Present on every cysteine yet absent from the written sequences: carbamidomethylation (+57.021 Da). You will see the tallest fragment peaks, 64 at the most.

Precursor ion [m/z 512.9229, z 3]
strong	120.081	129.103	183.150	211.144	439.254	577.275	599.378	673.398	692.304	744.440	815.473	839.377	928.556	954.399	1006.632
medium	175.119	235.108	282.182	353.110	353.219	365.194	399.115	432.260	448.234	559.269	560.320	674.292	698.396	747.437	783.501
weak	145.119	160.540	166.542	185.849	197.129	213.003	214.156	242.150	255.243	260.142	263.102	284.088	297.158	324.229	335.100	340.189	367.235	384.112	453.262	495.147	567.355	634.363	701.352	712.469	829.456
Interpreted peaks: {"175.12": "y1+", "448.23": "y3+", "577.28": "y4+", "692.30": "y5+", "839.38": "y6+", "954.40": "y7+", "260.14": "b2+", "698.40": "b6+", "559.27": "y4-H2O+", "674.29": "y5-H2O+", "453.26": "b4-NH3+", "324.23": "internal-PLI", "439.25": "internal-PLID", "701.35": "internal-PLIDFD", "120.08": "imm(F)"}
First choice: MKPLIDFDECLR
ID confidence: 99%
Next best: none close
Chemical formula: C67H109N17O20S2
Intensity explained: 34%
Backbone bonds with an ion: 7 of 11
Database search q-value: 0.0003

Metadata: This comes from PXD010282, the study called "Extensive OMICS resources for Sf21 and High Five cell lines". Organisms in this study: Spodoptera frugiperda and Trichoplusia ni. Conditions of this sample: strain: High Five; material: cells; extract: tryptic peptides, high pH reversed-phase prefractionated; method: MaxQuant Andromeda peak list, HCD FTMS. Proteins were subjected to digestion with trypsin. Processing: isotope clusters collapsed and converted to charge 1; other peaks left as measured.